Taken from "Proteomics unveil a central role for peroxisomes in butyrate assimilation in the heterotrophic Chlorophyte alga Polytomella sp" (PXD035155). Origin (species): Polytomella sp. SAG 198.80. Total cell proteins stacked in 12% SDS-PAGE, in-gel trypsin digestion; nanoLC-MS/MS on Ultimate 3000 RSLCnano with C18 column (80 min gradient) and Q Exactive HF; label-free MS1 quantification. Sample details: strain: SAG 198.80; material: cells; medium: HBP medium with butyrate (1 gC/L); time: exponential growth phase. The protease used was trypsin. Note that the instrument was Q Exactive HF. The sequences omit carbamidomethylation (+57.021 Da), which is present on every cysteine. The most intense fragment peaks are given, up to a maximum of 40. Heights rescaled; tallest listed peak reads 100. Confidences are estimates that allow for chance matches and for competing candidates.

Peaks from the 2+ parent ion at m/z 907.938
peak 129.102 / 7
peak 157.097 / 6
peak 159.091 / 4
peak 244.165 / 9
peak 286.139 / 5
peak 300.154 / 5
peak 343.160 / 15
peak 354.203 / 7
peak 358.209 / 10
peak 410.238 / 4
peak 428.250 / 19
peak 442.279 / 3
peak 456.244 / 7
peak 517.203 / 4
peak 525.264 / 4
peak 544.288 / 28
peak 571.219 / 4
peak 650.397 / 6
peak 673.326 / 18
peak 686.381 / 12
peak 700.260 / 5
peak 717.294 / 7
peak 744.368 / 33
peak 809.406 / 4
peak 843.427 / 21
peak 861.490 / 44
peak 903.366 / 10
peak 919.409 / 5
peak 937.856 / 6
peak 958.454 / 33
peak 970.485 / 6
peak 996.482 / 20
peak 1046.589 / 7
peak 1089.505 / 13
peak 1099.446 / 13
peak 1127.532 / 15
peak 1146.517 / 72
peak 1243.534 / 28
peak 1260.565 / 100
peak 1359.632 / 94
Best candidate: GVEGIVNGMDVAEWNPK - 99%
Formula: C79H123N21O26S
Cleavages seen: 14 of 16
Residues whose order the peaks leave open: G1-V2, P16-K17
Peak identities: 244.165 y2 | 358.209 y3 | 544.288 y4 | 673.326 y5 | 744.368 y6 | 843.427 y7 | 958.454 y8 | 1089.505 y9 | 1146.517 y10 | 1260.565 y11 | 1359.632 y12 | 157.097 b2 | 286.139 b3 | 343.160 b4 | 456.244 b5 | 1243.534 y11-NH3 | 129.102 a2 | 428.250 a5 | 300.154 internal EGI | 159.091 immonium W